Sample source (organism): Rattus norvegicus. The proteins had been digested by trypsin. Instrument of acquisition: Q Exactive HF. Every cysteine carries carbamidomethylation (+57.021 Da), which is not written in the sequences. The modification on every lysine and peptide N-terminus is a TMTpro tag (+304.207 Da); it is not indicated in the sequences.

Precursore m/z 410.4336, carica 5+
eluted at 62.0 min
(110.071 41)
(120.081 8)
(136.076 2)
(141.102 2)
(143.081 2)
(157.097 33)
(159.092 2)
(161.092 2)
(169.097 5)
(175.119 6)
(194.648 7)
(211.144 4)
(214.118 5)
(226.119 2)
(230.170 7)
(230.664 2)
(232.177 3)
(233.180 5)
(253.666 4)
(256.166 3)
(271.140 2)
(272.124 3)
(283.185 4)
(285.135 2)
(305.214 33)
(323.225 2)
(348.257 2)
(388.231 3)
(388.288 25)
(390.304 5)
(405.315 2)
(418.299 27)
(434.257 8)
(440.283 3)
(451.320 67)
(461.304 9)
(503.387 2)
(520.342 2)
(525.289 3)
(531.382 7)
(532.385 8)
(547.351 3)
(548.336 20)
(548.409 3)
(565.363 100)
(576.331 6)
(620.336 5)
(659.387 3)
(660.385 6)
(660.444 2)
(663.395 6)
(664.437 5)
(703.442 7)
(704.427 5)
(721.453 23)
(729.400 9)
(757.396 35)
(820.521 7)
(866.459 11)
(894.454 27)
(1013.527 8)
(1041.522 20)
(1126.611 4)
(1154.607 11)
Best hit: EWHHFLVVMNK - 40% or EWHHFLVVNMK - 30%
The peaks leave doubt about the order of one residue pair.
Neutral mass: 2047.132 Da
Fragment assignments, taking the likeliest candidate:
(110.071 41) = Imm-H
(120.081 8) = Imm-F
(136.076 2) = unknown
(141.102 2) = unknown
(143.081 2) = unknown
(157.097 33) = unknown
(159.092 2) = Imm-W
(161.092 2) = unknown
(169.097 5) = unknown
(175.119 6) = unknown
(194.648 7) = unknown
(211.144 4) = unknown
(214.118 5) = unknown
(226.119 2) = unknown
(230.170 7) = unknown
(230.664 2) = unknown
(232.177 3) = unknown
(233.180 5) = unknown
(253.666 4) = unknown
(256.166 3) = unknown
(271.140 2) = unknown
(272.124 3) = unknown
(283.185 4) = y2++
(285.135 2) = internal HF
(305.214 33) = tag ion
(323.225 2) = unknown
(348.257 2) = unknown
(388.231 3) = unknown
(388.288 25) = unknown
(390.304 5) = unknown
(405.315 2) = unknown
(418.299 27) = unknown
(434.257 8) = b1
(440.283 3) = unknown
(451.320 67) = y1
(461.304 9) = unknown
(503.387 2) = unknown
(520.342 2) = unknown
(525.289 3) = unknown
(531.382 7) = unknown
(532.385 8) = unknown
(547.351 3) = y2-H2O
(548.336 20) = y2-NH3
(548.409 3) = unknown
(565.363 100) = y2
(576.331 6) = unknown
(620.336 5) = b2
(659.387 3) = unknown
(660.385 6) = unknown
(660.444 2) = unknown
(663.395 6) = unknown
(664.437 5) = unknown
(703.442 7) = unknown
(704.427 5) = unknown
(721.453 23) = unknown
(729.400 9) = a3
(757.396 35) = b3
(820.521 7) = unknown
(866.459 11) = a4
(894.454 27) = b4
(1013.527 8) = a5
(1041.522 20) = b5
(1126.611 4) = a6
(1154.607 11) = b6